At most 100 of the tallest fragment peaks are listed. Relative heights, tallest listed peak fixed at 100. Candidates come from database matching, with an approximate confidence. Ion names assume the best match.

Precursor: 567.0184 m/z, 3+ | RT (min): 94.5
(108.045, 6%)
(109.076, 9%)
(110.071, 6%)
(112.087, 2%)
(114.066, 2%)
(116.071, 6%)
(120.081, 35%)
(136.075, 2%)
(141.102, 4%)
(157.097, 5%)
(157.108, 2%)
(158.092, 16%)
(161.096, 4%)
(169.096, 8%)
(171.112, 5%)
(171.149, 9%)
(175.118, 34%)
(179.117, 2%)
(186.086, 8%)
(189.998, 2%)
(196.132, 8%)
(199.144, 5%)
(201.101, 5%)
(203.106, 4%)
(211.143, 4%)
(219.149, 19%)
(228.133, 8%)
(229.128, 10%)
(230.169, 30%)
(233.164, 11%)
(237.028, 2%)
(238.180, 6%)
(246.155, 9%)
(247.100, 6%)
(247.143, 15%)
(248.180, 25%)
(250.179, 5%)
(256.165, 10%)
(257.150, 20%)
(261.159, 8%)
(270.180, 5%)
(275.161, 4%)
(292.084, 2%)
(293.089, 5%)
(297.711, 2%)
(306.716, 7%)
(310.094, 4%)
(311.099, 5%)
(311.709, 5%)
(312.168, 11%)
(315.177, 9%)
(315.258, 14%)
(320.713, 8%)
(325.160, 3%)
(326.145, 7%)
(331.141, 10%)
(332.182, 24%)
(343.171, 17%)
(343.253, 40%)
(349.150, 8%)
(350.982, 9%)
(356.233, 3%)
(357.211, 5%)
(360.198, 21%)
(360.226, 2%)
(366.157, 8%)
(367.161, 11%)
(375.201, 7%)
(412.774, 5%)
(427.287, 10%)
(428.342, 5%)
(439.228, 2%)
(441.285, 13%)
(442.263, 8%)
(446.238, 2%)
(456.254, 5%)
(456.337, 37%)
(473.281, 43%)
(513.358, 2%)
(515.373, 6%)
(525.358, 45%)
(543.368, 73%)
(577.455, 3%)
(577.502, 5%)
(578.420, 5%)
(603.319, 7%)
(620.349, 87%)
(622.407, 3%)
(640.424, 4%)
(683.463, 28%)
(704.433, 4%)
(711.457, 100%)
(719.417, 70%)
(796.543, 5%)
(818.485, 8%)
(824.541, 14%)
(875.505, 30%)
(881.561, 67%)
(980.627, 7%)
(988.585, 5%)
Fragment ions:
175.118 → y1
246.155 → y2
360.198 → y3
473.281 → y4
620.349 → y5
719.417 → y6
818.485 → y7
875.505 → y8
988.585 → y9
343.253 → b1
456.337 → b2
543.368 → b3
640.424 → b4
711.457 → b5
824.541 → b6
881.561 → b7
980.627 → b8
157.108 → y1-H2O
158.092 → y1-NH3
229.128 → y2-NH3
343.171 → y3-NH3
456.254 → y4-NH3
603.319 → y5-NH3
525.358 → b3-H2O
622.407 → b4-H2O
315.258 → a1
428.342 → a2
515.373 → a3
683.463 → a5
796.543 → a6
141.102 → int(PA-CO)
157.097 → int(GV)
169.096 → int(PA)
171.112 → int(LG)
171.149 → int(VV-CO)
186.086 → int(NA)
199.144 → int(VV)
219.149 → int(VF-CO)
228.133 → int(LN)
233.164 → int(FL-CO)
247.143 → int(VF)
256.165 → int(GVV)
261.159 → int(FL)
270.180 → int(LGV)
360.226 → int(VFL)
375.201 → int(FLN)
446.238 → int(FLNA)
112.087 → immonium R-NH3
120.081 → immonium F
230.169 → tag ion
Candidate: (tmt)-LLSPALGVVFLNAR
How sure: almost certain
Backbone bonds with an ion: 13 of 13 | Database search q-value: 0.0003

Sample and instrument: This one is from Mus musculus. Recorded for this sample: material: CD4+ T cell blasts; extract: streptavidin affinity purification; mixed: p110δ-AviTag vs control pull-down, unstimulated vs TCR-stimulated. Digested with trypsin. Spectra were recorded on Q Exactive Plus using HCD fragmentation.